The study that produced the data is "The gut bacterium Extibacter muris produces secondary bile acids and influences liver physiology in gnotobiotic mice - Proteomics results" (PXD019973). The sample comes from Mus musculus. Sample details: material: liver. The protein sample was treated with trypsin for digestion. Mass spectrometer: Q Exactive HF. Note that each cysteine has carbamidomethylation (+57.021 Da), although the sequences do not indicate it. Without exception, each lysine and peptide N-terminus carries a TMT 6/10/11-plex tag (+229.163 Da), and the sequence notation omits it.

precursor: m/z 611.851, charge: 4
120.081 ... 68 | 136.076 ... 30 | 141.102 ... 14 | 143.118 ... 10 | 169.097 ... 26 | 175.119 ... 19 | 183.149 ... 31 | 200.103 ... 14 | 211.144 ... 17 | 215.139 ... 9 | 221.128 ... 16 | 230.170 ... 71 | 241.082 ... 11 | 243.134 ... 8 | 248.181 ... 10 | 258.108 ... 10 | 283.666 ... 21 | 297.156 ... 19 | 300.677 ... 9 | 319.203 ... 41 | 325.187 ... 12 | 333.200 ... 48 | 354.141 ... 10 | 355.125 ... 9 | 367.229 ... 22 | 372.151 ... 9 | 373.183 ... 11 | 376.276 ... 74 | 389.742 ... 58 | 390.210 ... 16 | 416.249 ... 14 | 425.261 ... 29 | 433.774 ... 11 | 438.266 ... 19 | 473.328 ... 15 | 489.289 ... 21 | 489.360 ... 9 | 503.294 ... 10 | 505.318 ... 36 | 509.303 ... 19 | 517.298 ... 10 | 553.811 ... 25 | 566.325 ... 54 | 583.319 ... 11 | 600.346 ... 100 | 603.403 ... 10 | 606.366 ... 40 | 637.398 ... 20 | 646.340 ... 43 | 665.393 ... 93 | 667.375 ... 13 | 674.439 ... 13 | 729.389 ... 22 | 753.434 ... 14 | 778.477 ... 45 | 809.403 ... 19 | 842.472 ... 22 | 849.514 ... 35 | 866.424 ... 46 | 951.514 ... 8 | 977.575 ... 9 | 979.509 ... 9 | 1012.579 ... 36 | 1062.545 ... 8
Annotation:
175.119 → y1+
183.149 → int. PI-CO
200.103 → int. AQ
211.144 → int. PI
215.139 → int. LE-CO
230.170 → cleaved tag
243.134 → int. LE
258.108 → int. QE
283.666 → b4++
300.677 → y5++
325.187 → int. PIN
333.200 → b5++
354.141 → int. QEN-H2O
367.229 → b1+
372.151 → int. QEN
373.183 → y3-NH3+
389.742 → b6++
390.210 → y3+
425.261 → b7++
438.266 → b2+
489.289 → b8++
503.294 → y4+
509.303 → b3+
553.811 → b9++
566.325 → b4+
583.319 → y5-NH3+
600.346 → y5+
637.398 → a5+
665.393 → b5+
667.375 → b11++
729.389 → y6+
778.477 → b6+
842.472 → y7+
849.514 → b7+
977.575 → b8+
1012.579 → y9+
Rank 1: HAAGVLAQENLVGLLEPINTR
Match probability: 99%
Molecular formula: C105[13C]4H183N30[15N]O32
Calculated monoisotopic mass: 2443.3750 Da
Explained intensity: 61%
Source protein: Putative hydroxypyruvate isomerase (Hyi, Q8R1F5)
Location: 135-155
Species: Mus musculus
Probable co-eluting peptide: WTEYGLTFTEK (3+), giving y1+ 376.276, y2+ 505.318, b2+ 517.298, y3+ 606.366, b3+ 646.340, y4+ 753.434, b4+ 809.403, b5+ 866.424, b6+ 979.509